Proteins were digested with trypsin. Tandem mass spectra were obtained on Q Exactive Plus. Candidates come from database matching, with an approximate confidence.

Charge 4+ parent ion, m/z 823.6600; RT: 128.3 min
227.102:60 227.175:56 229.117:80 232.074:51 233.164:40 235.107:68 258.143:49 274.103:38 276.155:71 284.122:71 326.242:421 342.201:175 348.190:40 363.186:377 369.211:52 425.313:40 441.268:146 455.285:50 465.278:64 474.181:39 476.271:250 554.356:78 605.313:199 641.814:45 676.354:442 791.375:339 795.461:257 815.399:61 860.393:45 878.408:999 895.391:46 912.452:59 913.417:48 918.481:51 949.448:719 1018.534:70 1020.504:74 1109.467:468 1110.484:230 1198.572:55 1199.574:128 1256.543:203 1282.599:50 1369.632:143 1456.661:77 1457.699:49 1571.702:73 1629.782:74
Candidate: VLIVEPEGIKQEHTFN[+0.9840]SLFC[+57.0215]ASDAEISEK
Certainty: low
Also possible: VLIVEPEGIKQ[+0.9840]EHTFNSLFC[+57.0215]ASDAEISEK, very low
The fragments leave the site open.
Precursor neutral mass: 3290.611 Da
Annotated peaks (first sequence):
int(EP) 227.102
int(LI) 227.175
int(VE) 229.117
int(C[+57.0215]A) 232.074
y2-H2O+ 258.143
int(ASD) 274.103
y2+ 276.155
int(PEG) 284.122
b3+ 326.242
int(IVE) 342.201
int(SLF) 348.190
y3+ 363.186
b4+ 425.313
int(LIVE) 455.285
y4+ 476.271
b5+ 554.356
y5+ 605.313
y6+ 676.354
y7+ 791.375
y8-H2O+ 860.393
y8+ 878.408
y24+++ 913.417
b16++ 918.481
y9+ 949.448
b18++ 1018.534
y10+ 1109.467
y11+ 1256.543
y12+ 1369.632
y13+ 1456.661
y14+ 1571.702